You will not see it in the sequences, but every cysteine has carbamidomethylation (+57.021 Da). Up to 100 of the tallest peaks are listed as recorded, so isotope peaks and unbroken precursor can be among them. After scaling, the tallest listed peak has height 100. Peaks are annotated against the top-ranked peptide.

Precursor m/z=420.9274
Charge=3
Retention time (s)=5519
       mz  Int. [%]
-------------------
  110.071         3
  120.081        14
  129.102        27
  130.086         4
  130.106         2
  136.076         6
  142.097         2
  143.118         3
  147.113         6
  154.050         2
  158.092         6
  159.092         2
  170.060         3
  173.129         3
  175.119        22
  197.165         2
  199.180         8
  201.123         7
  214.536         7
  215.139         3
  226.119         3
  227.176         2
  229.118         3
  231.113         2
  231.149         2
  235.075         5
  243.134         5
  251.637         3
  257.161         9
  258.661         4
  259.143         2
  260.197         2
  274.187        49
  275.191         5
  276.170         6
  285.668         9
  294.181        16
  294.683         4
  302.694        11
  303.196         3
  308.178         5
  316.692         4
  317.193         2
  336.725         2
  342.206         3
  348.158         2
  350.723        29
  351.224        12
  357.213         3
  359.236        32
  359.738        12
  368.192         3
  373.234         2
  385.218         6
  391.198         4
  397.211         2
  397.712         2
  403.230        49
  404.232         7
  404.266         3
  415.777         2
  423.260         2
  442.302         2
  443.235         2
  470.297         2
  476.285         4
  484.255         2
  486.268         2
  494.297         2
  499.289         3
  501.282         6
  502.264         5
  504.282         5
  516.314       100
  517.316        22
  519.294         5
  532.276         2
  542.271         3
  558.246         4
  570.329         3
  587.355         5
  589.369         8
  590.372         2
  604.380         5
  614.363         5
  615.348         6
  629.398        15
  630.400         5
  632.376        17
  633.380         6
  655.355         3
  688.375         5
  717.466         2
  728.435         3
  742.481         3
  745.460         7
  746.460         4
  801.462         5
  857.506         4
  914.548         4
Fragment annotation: 136.076 is Y immonium; 158.092 is y1-NH3; 175.119 is y1; 199.180 is int. IL-CO; 201.123 is int. EV-CO; 215.139 is int. IE-CO; 227.176 is int. IL; 229.118 is int. EV; 243.134 is int. IE; 251.637 is b4-NH3²⁺; 257.161 is y2-NH3; 258.661 is y4²⁺; 274.187 is y2; 275.191 is y2 M+1; 308.178 is b5-NH3²⁺; 316.692 is b5²⁺; 317.193 is b5²⁺ M+1; 373.234 is b6²⁺; 385.218 is y3-H2O; 391.198 is int. YVQ; 403.230 is y3; 404.232 is y3 M+1; 494.297 is b8²⁺; 499.289 is y4-NH3; 501.282 is b4-H2O; 502.264 is b4-NH3; 504.282 is int. YVQI; 516.314 is y4; 517.316 is y4 M+1; 519.294 is b4; 604.380 is a5; 614.363 is b5-H2O; 615.348 is b5-NH3; 629.398 is y5; 630.400 is y5 M+1; 632.376 is b5; 633.380 is b5 M+1; 717.466 is a6; 728.435 is b6-NH3; 742.481 is y6; 745.460 is b6; 746.460 is b6 M+1
Candidate peptides:
* KYVQILIEVR: uncertain, 50%
* KYVQILEIVR: outside chance, 25%
* something unlisted: outside chance, 25%
Measured neutral mass: 1259.760 Da

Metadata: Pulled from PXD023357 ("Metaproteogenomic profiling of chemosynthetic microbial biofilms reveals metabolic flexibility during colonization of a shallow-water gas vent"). The sample: organism: microbial mat metagenome (Epsilon- and Gammaproteobacteria); material: filamentous microbial biofilm; setting: shallow-water marine gas vent, about 3 m depth; extract: total protein, Laemmli buffer and urea, in-gel trypsin digest; method: label-free nanoLC-MS/MS, C18, Q Exactive HF, data-dependent acquisition. Cleavage enzyme: trypsin.